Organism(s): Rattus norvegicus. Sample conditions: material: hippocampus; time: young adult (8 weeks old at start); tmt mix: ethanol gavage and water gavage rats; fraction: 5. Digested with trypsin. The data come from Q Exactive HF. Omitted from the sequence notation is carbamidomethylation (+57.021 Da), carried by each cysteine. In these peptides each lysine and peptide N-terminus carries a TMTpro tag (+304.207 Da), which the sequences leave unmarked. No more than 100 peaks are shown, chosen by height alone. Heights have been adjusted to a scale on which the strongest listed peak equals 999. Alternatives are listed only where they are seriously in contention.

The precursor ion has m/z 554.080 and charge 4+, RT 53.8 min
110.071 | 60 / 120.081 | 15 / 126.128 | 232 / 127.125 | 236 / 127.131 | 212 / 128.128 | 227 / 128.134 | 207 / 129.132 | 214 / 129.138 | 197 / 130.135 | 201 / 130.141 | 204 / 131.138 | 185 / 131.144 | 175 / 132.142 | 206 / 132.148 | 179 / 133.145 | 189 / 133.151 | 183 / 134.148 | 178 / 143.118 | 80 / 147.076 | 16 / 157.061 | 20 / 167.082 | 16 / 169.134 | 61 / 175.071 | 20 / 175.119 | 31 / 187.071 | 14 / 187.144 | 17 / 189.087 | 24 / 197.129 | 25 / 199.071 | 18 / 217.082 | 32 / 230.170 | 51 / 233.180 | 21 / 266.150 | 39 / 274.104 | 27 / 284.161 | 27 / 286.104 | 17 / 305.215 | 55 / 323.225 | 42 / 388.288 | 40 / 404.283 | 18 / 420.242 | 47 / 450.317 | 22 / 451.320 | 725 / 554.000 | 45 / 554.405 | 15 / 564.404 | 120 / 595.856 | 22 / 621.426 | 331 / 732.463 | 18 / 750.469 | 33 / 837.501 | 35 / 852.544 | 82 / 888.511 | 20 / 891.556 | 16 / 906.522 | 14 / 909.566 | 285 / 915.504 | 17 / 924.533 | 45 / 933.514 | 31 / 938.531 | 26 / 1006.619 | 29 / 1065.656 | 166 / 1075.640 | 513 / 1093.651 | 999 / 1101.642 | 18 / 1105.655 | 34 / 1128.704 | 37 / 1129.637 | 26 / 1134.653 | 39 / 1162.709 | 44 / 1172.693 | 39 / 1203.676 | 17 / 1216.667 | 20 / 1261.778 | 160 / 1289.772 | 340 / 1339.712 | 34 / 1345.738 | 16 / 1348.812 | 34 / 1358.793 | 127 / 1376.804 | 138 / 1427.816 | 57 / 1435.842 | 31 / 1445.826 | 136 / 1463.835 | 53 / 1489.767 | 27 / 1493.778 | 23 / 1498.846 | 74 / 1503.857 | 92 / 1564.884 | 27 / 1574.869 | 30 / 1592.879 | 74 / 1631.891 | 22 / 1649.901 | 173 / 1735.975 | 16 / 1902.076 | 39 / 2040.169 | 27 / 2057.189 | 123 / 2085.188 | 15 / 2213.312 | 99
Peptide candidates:
#1 N(+0.98)KGPSPVSSEGIK, 0.99
Mods: deamidation on N1; Intensity explained: 85%; Bond coverage: 12 of 12; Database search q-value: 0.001; Organism: Rattus norvegicus; Precursor neutral mass: 2212.291 Da
Annotation: 126.128 tag reporter, 127.125 tag reporter, 127.131 tag reporter, 128.128 tag reporter, 128.134 tag reporter, 129.132 tag reporter, 129.138 tag reporter, 130.135 tag reporter, 130.141 tag reporter, 131.138 tag reporter, 131.144 tag reporter, 132.142 tag reporter, 132.148 tag reporter, 133.145 tag reporter, 133.151 tag reporter, 134.148 tag reporter, 147.076 internal SS-CO, 157.061 internal SS-H2O, 169.134 internal PV-CO, 175.071 internal SS, 187.071 internal EG, 189.087 internal SE-CO, 197.129 internal PV, 199.071 internal SE-H2O, 217.082 internal SE, 266.150 internal SPV-H2O, 274.104 internal SEG, 284.161 internal SPV, 305.215 whole tag, 420.242 b1, 451.320 y1, 564.404 y2, 595.856 b6(2+), 621.426 y3, 732.463 y4-H2O, 750.469 y4, 837.501 y5, 852.544 b2, 891.556 b3-H2O, 906.522 y6-H2O, 909.566 b3, 924.533 y6, 1006.619 b4, 1065.656 a5, 1075.640 b5-H2O, 1093.651 b5, 1172.693 b6-H2O, 1261.778 a7, 1289.772 b7, 1348.812 a8, 1358.793 b8-H2O, 1376.804 b8, 1435.842 a9, 1445.826 b9-H2O, 1463.835 b9, 1564.884 a10, 1574.869 b10-H2O, 1592.879 b10, 1631.891 b11-H2O, 1649.901 b11